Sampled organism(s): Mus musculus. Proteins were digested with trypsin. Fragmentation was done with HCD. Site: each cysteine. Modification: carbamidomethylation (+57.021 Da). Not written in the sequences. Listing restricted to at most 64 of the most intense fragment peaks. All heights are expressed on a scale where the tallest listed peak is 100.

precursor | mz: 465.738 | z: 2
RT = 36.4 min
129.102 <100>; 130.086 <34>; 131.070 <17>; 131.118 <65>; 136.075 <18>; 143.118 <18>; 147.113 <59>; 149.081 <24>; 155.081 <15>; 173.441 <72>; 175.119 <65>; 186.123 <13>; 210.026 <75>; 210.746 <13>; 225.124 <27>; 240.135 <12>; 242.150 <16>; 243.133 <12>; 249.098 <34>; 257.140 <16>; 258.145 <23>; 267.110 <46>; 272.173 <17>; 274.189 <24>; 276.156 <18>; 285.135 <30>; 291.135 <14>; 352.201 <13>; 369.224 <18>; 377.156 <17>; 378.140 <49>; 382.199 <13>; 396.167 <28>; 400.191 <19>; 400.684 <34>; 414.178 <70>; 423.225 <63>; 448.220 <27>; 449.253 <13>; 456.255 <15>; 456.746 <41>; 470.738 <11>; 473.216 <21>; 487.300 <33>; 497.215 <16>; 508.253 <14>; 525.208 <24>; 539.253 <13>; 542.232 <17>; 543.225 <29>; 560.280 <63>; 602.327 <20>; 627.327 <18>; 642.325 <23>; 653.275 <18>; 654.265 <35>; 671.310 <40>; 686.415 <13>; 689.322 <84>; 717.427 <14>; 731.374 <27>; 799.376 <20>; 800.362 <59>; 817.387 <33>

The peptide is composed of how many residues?
The peptide is 7 residues long.

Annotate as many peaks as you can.
* 147.113 = y1
* 276.156 = y2
* 423.225 = y3
* 560.280 = y4
* 689.322 = y5
* 817.387 = y6
* 242.150 = b2
* 508.253 = b4
* 129.102 = y1-H2O
* 130.086 = y1-NH3
* 258.145 = y2-H2O
* 671.310 = y5-H2O
* 799.376 = y6-H2O
* 800.362 = y6-NH3
* 400.191 = y6-H2O(2+)
* 400.684 = y6-NH3(2+)
* 225.124 = b2-NH3
* 396.167 = internal-EHF-H2O
* 414.178 = internal-EHF

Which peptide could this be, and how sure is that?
{"LQEHFEK": "99%"}

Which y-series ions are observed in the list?
y1, y2, y3, y4, y5 and y6.

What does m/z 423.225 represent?
Assignment for m/z 423.225: y3, i.e. the last 3 residues (FEK), charge 1+.

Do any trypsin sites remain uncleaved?
Missed sites: 0.

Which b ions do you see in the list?
b2 and b4.